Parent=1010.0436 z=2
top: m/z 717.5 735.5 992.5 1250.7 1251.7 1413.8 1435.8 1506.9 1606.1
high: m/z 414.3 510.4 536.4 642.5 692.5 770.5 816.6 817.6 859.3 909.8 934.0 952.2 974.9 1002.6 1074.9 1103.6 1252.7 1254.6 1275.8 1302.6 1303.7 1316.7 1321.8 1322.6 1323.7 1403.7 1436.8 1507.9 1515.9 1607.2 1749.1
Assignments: 717.5 y7, 816.6 y8, 1002.6 y10, 1103.6 y11, 1250.7 y12, 1321.8 y13, 1435.8 y14, 1506.9 y15, 1606.1 y16, 414.3 b5, 1302.6 b14, 1251.7 y12 13C, 1303.7 b14 13C, 1322.6 y13 13C, 1436.8 y14 13C, 1507.9 y15 13C, 1607.2 y16 13C
Candidate sequences:
1) VAGSVVANAFTDAVVIDATAK (strong, 90%)
Modified residues: none | Precursor error: +2.1 ppm | Bond coverage: 9 of 20 | Precursor neutral mass: 2018.073 Da

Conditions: Species listed for the study: Bathymodiolus thermophilus and Bathymodiolus azoricus. The sample: material: gill tissue. The protease used was trypsin. MS2 resolution: low (0.5 m/z tolerance).